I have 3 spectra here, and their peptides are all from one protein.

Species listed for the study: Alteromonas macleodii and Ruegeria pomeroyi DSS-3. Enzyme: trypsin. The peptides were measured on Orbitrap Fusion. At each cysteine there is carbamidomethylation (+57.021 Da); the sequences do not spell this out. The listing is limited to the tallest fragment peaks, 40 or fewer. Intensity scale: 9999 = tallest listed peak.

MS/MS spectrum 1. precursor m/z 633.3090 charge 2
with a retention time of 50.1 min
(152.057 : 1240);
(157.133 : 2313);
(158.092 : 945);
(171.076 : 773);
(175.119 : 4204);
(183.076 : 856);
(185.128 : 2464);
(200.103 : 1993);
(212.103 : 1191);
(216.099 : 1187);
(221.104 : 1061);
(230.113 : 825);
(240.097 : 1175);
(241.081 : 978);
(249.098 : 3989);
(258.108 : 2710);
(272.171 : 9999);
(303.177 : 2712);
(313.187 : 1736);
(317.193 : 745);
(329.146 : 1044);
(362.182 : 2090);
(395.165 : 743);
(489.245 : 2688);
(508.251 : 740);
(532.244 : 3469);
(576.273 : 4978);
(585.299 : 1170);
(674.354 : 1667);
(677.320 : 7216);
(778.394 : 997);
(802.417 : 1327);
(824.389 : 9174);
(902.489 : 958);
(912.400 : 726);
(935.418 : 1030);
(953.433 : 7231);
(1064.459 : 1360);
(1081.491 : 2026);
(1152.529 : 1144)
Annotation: 175.119 -> y1, 303.177 -> y3, 489.245 -> y5, 576.273 -> y6, 677.320 -> y7, 824.389 -> y8, 953.433 -> y9, 1081.491 -> y10, 1152.529 -> y11, 185.128 -> b2, 313.187 -> b3, 158.092 -> y1-NH3, 935.418 -> y9-H2O, 1064.459 -> y10-NH3, 532.244 -> y10-H2O++, 157.133 -> a2, 200.103 -> internal AQ, 230.113 -> internal QE-CO, 240.097 -> internal QE-H2O, 258.108 -> internal QE, 329.146 -> internal AQE
Sequence: LAQEFTSGEGAR - confident, 99%

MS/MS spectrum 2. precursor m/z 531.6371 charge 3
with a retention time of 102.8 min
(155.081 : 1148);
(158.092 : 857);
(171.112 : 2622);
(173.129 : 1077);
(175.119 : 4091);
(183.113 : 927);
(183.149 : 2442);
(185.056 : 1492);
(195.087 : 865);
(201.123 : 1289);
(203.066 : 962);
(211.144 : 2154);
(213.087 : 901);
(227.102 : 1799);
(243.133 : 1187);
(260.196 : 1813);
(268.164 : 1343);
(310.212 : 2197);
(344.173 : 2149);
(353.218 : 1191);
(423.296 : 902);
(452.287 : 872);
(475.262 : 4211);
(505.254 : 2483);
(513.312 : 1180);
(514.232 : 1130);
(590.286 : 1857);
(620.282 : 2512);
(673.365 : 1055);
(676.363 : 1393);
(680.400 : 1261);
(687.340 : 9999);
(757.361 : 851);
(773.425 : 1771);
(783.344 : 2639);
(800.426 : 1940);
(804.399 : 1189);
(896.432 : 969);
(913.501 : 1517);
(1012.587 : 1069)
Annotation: 175.119 -> y1, 475.262 -> y4, 590.286 -> y5, 687.340 -> y6, 344.173 -> y6++, 800.426 -> y7, 913.501 -> y8, 1012.587 -> y9, 171.112 -> b2, 680.400 -> b7, 158.092 -> y1-NH3, 183.149 -> internal PI-CO, 211.144 -> internal PI, 213.087 -> internal PD, 243.133 -> internal LE, 310.212 -> internal PIV, 423.296 -> internal PIVI
Sequence: GLEAPIVILPDTAQR - confident, 99%
Probably mixed in: LGVTVPEIYDMQAR, 3+, precursor 531.28. Ions: 505.254 -> y4, 620.282 -> y5, 783.344 -> y6, 896.432 -> y7

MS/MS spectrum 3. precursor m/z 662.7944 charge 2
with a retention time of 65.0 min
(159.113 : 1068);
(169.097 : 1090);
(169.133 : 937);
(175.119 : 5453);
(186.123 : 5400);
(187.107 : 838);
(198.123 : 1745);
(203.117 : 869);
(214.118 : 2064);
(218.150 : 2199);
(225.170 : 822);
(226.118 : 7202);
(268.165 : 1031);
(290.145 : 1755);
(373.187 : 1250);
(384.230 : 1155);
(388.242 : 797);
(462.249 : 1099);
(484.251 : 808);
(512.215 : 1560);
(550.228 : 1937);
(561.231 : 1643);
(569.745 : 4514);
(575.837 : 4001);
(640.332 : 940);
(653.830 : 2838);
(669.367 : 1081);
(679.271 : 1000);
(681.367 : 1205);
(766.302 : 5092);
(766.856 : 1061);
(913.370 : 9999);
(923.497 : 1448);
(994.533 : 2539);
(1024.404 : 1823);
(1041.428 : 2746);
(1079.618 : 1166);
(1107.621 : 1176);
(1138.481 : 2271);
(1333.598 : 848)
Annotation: 175.119 -> y1, 290.145 -> y2, 550.228 -> y4, 679.271 -> y5, 766.302 -> y6, 913.370 -> y7, 1041.428 -> y8, 1138.481 -> y9, 569.745 -> y9++, 187.107 -> b2, 1024.404 -> y8-NH3, 512.215 -> y8-H2O++, 561.231 -> y9-NH3++, 169.097 -> b2-H2O, 159.113 -> a2, 198.123 -> internal PQ-CO, 226.118 -> internal PQ, 373.187 -> internal PQF
Sequence: VSPQFSEMEDR - confident, 99%
Probably mixed in: AERGPVAIEAIAK, 2+, precursor 662.88. Ions: 218.150 -> y2, 681.367 -> b7, 923.497 -> b9, 994.533 -> b10, 1107.621 -> b11

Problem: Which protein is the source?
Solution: DNA 3'-5' helicase (SPO3873, Q5LLP9, Ruegeria pomeroyi).

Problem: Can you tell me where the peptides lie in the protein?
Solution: VSPQFSEMEDR (141-151), LAQEFTSGEGAR (408-419), GLEAPIVILPDTAQR (782-796).

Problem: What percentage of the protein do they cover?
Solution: Out of 1118 residues, 38; that is 3%.